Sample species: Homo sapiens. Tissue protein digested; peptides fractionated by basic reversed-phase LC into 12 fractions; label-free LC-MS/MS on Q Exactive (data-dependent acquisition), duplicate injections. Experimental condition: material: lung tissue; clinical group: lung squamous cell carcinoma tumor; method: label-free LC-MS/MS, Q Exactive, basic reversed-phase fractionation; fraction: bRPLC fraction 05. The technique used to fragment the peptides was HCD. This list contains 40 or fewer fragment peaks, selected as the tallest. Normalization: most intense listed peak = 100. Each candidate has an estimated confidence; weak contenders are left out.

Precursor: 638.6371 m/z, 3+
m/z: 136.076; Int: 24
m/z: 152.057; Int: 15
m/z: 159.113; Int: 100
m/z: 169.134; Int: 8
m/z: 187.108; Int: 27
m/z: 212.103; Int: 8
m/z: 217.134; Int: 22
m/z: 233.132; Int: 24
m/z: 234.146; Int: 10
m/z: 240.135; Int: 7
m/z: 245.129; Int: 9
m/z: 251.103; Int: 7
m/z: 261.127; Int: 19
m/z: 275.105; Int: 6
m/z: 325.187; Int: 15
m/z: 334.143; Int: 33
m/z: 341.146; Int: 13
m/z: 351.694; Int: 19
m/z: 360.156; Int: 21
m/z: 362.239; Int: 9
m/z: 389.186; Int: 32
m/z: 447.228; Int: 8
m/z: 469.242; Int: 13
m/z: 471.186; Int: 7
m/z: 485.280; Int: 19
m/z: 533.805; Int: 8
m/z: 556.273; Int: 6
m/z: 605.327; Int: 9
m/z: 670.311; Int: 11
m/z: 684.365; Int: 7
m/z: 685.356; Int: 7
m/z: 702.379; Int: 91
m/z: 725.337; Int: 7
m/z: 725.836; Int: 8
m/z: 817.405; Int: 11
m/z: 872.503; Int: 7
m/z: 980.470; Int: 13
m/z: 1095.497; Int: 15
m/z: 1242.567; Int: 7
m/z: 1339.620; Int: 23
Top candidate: SVM(ox)LQPFDYDPNEKSK - 99%
Modified residues: oxidation on M3
Molecular formula: C84H128N20O29S
Calculated monoisotopic mass: 1912.8877 Da
Matched intensity: 86%
Backbone bonds with an ion: 12 of 15
Neutral mass: 1912.889 Da
Order taken from the database: S1-V2, N12-E13, S15-K16
Annotation:
m/z: 136.076; Int: 24 <imm(Y)>
m/z: 152.057; Int: 15 <?>
m/z: 159.113; Int: 100 <a2+>
m/z: 169.134; Int: 8 <?>
m/z: 187.108; Int: 27 <b2+>
m/z: 212.103; Int: 8 <int(PN)>
m/z: 217.134; Int: 22 <int(PF-CO)>
m/z: 233.132; Int: 24 <int(M(ox)L-CO)>
m/z: 234.146; Int: 10 <y2+>
m/z: 240.135; Int: 7 <?>
m/z: 245.129; Int: 9 <int(PF)>
m/z: 251.103; Int: 7 <?>
m/z: 261.127; Int: 19 <int(M(ox)L)>
m/z: 275.105; Int: 6 <?>
m/z: 325.187; Int: 15 <?>
m/z: 334.143; Int: 33 <b3+>
m/z: 341.146; Int: 13 <int(PNE)>
m/z: 351.694; Int: 19 <y6++>
m/z: 360.156; Int: 21 <int(PFD)>
m/z: 362.239; Int: 9 <y3+>
m/z: 389.186; Int: 32 <int(M(ox)LQ)>
m/z: 447.228; Int: 8 <b4+>
m/z: 469.242; Int: 13 <int(PNEK)>
m/z: 471.186; Int: 7 <?>
m/z: 485.280; Int: 19 <?>
m/z: 533.805; Int: 8 <?>
m/z: 556.273; Int: 6 <int(PNEKS)>
m/z: 605.327; Int: 9 <y5+>
m/z: 670.311; Int: 11 <y11++>
m/z: 684.365; Int: 7 <y6-H2O+>
m/z: 685.356; Int: 7 <y6-NH3+>
m/z: 702.379; Int: 91 <y6+>
m/z: 725.337; Int: 7 <y12-H2O++>
m/z: 725.836; Int: 8 <y12-NH3++>
m/z: 817.405; Int: 11 <y7+>
m/z: 872.503; Int: 7 <?>
m/z: 980.470; Int: 13 <y8+>
m/z: 1095.497; Int: 15 <y9+>
m/z: 1242.567; Int: 7 <y10+>
m/z: 1339.620; Int: 23 <y11+>